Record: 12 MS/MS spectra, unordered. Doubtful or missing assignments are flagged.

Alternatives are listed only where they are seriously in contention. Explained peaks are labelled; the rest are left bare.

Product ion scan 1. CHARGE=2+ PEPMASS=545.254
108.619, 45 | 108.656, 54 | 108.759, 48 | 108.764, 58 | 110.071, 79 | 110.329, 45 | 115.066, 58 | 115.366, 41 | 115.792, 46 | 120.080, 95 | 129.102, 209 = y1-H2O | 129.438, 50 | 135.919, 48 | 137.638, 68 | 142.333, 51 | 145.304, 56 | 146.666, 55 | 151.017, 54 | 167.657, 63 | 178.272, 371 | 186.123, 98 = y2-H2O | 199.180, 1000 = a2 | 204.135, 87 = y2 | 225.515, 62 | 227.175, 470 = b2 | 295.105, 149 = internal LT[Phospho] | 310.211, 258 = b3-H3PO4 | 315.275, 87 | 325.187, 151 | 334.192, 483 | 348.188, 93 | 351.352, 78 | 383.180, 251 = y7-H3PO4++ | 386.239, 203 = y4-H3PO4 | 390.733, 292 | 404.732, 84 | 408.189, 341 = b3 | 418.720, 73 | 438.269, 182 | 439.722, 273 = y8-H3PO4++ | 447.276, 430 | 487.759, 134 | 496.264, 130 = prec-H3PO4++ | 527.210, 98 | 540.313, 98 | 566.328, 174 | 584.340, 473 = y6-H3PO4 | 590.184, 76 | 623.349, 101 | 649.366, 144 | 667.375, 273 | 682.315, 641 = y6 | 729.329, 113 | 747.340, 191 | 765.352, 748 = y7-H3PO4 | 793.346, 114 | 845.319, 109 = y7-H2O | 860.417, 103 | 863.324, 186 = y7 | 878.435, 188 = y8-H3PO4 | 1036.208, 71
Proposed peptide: ILT[Phospho]PTS[Phospho]LGK (confidence 95%)
Mods: phosphorylation on T3 and phosphorylation on S6 | Molecular formula: C42H78N10O19P2 | Matched intensity: 53% | Residues the ladder does not order: P4-L7, G8-K9

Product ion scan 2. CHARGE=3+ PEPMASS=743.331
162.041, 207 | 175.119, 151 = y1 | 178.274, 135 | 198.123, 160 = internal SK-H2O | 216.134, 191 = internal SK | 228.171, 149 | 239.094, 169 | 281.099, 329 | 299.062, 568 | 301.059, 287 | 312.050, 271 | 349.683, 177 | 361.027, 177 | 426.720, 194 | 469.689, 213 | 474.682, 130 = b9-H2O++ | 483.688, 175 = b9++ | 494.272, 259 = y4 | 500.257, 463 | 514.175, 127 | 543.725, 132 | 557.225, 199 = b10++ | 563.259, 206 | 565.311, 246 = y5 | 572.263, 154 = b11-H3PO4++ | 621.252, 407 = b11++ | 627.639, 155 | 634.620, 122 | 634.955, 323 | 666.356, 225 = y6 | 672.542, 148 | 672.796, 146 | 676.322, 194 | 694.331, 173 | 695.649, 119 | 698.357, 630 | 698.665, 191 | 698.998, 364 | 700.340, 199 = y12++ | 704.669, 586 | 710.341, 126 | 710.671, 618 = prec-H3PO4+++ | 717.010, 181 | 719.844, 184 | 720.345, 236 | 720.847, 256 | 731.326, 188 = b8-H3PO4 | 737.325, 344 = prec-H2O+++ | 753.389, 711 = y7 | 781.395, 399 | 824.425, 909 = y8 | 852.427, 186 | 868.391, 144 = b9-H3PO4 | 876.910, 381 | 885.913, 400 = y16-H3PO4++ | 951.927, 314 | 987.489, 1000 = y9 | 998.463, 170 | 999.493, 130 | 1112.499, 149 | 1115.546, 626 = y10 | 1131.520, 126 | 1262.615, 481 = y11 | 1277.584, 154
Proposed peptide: GSSKS[Phospho]SNTHFQYASTAYGVR (confidence 45%); or GSSKSS[Phospho]NTHFQYASTAYGVR (confidence 45%)

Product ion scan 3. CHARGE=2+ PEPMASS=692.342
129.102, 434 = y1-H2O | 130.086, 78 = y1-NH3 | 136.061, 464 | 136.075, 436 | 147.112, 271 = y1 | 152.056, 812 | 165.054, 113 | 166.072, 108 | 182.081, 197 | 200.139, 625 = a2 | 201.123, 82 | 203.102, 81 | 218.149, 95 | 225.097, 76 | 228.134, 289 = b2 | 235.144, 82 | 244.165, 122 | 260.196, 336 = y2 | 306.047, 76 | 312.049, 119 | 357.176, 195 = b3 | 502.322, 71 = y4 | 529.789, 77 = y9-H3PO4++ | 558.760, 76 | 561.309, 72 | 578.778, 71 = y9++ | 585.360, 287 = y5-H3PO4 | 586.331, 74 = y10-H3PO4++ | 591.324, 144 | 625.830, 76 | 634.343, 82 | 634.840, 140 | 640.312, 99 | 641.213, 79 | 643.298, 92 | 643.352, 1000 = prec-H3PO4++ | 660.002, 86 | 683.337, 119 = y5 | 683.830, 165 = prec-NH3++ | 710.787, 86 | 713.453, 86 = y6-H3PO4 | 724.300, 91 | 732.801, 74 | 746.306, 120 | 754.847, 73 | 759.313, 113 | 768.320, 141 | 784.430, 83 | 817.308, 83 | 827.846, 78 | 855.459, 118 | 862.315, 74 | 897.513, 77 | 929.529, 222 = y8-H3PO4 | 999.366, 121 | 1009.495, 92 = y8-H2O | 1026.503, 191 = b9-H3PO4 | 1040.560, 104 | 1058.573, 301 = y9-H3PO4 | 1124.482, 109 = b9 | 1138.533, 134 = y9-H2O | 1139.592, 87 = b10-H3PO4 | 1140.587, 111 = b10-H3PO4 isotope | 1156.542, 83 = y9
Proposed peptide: NLETDKT[Phospho]LELK (confidence 98%)
Mods: phosphorylation on T7 | Molecular formula: C56H99N14O24P | Matched intensity: 51% | Residues the ladder does not order: N1-L2, T4-K6, L8-E9

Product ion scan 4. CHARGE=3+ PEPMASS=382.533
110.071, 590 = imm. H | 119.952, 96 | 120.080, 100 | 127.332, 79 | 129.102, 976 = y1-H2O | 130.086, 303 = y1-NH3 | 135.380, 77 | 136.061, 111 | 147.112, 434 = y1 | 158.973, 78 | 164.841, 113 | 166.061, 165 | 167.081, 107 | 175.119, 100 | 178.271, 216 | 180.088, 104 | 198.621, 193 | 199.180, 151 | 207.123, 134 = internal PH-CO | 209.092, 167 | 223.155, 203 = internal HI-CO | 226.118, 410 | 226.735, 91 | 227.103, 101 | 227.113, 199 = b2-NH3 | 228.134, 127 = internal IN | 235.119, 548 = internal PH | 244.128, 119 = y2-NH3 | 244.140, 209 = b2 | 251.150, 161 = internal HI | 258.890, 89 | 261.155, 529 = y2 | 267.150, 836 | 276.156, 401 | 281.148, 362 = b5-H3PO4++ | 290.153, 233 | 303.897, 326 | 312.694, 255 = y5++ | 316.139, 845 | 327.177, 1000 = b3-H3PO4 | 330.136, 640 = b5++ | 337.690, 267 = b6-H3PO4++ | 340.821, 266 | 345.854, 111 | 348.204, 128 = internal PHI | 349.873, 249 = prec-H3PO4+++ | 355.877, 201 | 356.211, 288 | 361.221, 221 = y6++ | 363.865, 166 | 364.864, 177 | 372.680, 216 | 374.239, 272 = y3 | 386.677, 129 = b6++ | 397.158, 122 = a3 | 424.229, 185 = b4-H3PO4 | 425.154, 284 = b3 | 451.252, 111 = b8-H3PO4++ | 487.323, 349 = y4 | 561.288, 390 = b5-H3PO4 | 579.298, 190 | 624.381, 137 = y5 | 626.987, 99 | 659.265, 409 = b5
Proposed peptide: SRT[Phospho]PHIINK (confidence 95%)
Mods: phosphorylation on T3 | Molecular formula: C46H81N16O16P | Matched intensity: 59% | Residues the ladder does not order: S1-R2

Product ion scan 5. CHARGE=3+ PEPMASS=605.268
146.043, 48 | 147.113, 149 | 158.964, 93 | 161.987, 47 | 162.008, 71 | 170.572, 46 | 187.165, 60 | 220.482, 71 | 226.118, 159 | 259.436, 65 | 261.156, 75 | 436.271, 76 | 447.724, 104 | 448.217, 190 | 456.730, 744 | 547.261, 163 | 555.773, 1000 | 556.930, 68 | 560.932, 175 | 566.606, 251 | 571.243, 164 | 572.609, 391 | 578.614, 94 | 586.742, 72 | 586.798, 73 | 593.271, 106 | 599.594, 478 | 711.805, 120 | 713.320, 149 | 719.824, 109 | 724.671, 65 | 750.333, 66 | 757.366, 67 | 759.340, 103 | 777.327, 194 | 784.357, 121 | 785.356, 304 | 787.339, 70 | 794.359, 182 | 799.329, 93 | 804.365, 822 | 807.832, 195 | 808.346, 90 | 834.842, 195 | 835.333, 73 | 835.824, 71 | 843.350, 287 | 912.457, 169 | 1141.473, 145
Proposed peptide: not identified

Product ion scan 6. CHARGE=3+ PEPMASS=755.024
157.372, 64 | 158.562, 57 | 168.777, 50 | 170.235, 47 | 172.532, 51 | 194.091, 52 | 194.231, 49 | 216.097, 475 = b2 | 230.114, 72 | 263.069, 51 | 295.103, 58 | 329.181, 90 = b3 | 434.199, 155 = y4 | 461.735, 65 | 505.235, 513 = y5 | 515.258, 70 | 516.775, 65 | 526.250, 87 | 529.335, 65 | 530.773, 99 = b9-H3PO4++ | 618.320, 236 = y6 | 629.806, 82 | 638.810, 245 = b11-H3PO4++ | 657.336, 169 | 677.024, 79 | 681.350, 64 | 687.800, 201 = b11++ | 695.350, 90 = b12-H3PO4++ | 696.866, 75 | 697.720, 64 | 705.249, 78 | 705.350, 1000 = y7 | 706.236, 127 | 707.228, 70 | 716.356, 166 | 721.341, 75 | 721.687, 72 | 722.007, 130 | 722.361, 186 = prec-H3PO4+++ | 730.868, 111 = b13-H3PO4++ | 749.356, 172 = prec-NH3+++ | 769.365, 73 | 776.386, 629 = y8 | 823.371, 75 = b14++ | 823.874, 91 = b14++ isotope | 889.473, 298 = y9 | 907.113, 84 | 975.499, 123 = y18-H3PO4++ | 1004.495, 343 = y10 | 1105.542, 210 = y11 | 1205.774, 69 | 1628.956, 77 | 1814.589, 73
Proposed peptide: SQIKKNDT[Phospho]YTDLASIASGRD (confidence 98%)
Mods: phosphorylation on T8 | Molecular formula: C91H152N27O38P | Matched intensity: 68% | Residues the ladder does not order: S1-Q2, K4-Y9, S17-D20

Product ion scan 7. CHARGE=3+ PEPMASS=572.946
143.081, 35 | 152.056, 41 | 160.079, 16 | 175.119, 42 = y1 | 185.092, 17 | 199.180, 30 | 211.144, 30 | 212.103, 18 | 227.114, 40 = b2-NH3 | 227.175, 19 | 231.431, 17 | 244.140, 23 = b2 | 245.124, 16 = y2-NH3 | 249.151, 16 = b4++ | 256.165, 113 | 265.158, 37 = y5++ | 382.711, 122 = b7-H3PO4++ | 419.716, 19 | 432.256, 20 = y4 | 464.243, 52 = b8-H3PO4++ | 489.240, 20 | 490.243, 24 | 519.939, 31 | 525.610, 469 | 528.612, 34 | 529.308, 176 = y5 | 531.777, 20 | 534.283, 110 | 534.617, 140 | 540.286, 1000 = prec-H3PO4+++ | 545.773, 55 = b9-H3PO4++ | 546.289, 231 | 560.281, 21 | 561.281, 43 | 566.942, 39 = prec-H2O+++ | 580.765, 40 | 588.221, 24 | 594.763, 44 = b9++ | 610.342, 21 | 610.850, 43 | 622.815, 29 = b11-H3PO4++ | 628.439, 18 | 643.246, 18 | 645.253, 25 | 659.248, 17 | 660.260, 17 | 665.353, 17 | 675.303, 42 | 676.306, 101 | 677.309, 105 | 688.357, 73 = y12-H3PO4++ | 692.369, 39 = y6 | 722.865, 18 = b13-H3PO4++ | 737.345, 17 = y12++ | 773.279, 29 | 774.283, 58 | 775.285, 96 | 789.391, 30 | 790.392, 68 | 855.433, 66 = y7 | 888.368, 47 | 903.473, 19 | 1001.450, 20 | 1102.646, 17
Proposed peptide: SRPRPTS[Phospho]YYPGLSR (confidence 80%); or SRPRPT[Phospho]SYYPGLSR (confidence 20%)

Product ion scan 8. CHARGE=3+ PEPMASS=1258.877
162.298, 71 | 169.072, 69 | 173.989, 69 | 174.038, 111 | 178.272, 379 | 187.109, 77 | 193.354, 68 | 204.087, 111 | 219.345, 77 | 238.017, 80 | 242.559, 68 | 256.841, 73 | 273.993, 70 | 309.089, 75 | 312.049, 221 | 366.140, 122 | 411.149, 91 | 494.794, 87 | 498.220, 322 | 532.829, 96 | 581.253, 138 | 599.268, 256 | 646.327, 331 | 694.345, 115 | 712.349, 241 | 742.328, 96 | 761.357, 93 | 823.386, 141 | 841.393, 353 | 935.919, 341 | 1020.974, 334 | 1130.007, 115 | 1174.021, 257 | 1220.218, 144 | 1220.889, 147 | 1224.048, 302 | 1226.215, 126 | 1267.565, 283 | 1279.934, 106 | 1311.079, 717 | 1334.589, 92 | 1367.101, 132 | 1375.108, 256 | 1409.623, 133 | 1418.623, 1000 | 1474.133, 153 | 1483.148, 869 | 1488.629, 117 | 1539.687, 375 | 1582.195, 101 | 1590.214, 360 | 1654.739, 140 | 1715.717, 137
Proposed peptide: no reliable match

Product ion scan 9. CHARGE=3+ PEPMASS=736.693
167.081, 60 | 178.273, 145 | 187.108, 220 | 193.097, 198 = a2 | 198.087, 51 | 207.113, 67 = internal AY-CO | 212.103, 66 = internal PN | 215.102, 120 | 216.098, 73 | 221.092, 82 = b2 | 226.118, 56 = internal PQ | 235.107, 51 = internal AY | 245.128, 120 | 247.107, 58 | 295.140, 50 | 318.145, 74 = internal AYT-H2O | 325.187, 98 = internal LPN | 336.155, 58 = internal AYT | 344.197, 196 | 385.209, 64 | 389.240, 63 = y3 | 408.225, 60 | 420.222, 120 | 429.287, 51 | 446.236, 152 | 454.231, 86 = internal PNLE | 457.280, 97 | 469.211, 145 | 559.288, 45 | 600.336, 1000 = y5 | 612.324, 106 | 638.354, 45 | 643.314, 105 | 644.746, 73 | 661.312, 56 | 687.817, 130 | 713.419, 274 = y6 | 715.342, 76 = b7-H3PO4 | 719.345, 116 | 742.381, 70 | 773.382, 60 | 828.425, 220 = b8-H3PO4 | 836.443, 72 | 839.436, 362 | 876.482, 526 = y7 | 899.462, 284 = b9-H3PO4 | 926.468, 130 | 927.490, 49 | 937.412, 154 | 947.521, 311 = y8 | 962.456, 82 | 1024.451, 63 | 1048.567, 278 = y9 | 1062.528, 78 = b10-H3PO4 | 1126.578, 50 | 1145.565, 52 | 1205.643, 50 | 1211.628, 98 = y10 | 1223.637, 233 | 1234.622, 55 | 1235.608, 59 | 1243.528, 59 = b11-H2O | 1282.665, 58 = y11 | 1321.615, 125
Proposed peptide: GYSIS[Phospho]PQIAYTAYLPNLEK (confidence 85%); or GYS[Phospho]ISPQIAYTAYLPNLEK (confidence 10%)
Mods: phosphorylation on S5 | Molecular formula: C99H151N22O33P | Matched intensity: 50% | Residues the ladder does not order: G1-Y2, S3-I8, P15-N16, L17-K19

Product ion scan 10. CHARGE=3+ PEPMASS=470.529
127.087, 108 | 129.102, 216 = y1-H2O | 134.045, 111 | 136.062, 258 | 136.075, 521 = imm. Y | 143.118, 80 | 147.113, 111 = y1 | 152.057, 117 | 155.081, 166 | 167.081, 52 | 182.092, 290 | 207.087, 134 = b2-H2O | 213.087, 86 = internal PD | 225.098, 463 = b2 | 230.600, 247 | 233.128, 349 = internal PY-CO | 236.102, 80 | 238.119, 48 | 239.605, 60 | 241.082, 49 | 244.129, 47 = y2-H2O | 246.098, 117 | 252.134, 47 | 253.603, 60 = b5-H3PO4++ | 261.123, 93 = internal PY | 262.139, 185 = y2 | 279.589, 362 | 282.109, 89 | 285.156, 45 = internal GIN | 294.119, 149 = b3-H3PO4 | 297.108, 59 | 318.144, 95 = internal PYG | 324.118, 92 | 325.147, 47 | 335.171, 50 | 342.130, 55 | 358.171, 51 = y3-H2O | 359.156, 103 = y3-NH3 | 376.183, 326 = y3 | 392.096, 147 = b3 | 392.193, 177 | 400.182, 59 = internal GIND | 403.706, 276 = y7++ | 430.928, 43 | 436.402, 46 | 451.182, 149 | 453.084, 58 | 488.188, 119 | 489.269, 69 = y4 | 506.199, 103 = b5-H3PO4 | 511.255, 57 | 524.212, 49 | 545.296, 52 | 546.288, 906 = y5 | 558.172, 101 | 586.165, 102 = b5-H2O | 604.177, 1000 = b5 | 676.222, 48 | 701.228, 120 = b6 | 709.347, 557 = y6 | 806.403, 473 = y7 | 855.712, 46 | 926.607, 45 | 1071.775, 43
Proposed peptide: HSS[Phospho]PDPYGINDK (confidence 90%); or HS[Phospho]SPDPYGINDK (confidence 5%)
Mods: phosphorylation on S3 | Molecular formula: C57H85N16O24P | Matched intensity: 65% | Residues the ladder does not order: H1-S2, P4-D5

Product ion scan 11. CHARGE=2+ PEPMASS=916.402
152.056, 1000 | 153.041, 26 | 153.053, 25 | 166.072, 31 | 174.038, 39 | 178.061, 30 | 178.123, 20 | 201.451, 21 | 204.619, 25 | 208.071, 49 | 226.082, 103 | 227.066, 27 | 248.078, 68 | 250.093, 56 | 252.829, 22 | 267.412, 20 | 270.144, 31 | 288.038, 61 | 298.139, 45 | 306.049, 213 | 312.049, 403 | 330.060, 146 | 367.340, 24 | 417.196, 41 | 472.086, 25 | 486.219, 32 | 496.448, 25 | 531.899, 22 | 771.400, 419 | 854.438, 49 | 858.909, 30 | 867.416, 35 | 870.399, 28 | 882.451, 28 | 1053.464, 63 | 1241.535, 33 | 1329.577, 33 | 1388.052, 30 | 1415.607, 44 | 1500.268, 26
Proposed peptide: not identified

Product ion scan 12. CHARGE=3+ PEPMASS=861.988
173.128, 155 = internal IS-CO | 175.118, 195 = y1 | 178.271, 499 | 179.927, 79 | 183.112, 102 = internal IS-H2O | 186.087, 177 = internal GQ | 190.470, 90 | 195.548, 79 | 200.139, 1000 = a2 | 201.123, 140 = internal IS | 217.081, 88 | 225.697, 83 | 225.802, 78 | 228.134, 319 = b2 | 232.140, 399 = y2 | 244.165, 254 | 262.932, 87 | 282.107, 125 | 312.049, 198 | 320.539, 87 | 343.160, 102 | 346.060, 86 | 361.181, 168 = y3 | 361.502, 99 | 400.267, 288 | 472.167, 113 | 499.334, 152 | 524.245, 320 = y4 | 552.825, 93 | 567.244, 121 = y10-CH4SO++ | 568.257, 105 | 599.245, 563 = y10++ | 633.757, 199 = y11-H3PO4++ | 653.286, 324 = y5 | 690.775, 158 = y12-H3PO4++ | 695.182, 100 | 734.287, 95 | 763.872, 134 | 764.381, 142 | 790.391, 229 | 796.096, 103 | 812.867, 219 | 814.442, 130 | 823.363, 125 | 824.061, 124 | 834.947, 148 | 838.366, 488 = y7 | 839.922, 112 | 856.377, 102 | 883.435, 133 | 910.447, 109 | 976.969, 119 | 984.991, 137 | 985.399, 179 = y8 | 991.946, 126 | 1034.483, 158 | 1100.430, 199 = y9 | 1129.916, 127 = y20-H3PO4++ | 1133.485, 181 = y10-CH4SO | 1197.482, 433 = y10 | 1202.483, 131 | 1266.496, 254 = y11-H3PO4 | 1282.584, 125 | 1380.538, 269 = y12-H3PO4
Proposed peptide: NISM[Oxidation]DDDDALNS[Phospho]PDM[Oxidation]GQEYEGR (confidence 98%)
Mods: oxidation on M4, phosphorylation on S12 and oxidation on M15 | Molecular formula: C98H151N28O48PS2 | Matched intensity: 54% | Residues the ladder does not order: N1-I2, S3-S12, G16-Q17

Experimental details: Species listed for the study: Saccharomyces cerevisiae and Homo sapiens. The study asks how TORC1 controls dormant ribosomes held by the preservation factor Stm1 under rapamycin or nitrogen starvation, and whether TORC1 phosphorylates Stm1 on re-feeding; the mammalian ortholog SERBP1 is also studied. Spectra were acquired on Orbitrap Fusion Lumos.